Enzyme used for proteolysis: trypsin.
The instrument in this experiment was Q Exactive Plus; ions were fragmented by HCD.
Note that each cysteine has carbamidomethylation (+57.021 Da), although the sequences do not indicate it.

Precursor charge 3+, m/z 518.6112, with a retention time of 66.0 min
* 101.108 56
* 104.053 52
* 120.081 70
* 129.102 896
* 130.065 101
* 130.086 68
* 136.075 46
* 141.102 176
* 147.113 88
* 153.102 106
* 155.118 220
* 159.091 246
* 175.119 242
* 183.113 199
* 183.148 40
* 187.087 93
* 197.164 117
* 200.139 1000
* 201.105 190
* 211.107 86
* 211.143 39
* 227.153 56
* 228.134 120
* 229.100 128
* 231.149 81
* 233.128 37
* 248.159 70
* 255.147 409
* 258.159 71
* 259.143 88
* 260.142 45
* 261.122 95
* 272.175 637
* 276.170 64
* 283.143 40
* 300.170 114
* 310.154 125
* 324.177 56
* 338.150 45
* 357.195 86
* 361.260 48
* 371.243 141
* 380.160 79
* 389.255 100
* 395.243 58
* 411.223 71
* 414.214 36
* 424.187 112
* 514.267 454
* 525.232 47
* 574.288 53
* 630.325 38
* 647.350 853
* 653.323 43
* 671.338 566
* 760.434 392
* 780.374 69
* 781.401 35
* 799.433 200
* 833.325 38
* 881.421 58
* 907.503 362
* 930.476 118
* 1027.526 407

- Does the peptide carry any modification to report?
  Modifications to report: none.

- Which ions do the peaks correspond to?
  immonium K 101.108
immonium M 104.053
y1-H2O 129.102
y1-NH3 130.086
immonium Y 136.075
y1 147.113
immonium W 159.091
a2 200.139
b2-NH3 211.107
b2 228.134
y2 248.159
int. PMK 357.195
y3 411.223
b3 414.214
int. PYY 424.187
y8++ 514.267
int. PYYT 525.232
y4 574.288
y5-H2O 653.323
y5 671.338
int. PMKPYY 780.374
y6 799.433
y7 930.476
y8 1027.526

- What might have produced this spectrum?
  NIWIPMKPYYTK
Reliability: confident
Next best: none close
Likely also present: KFLPLFDR, 2+, precursor 518.30. Ions: y1 175.119, b2 276.170, b3 389.255, y5 647.350, y6 760.434, y7 907.503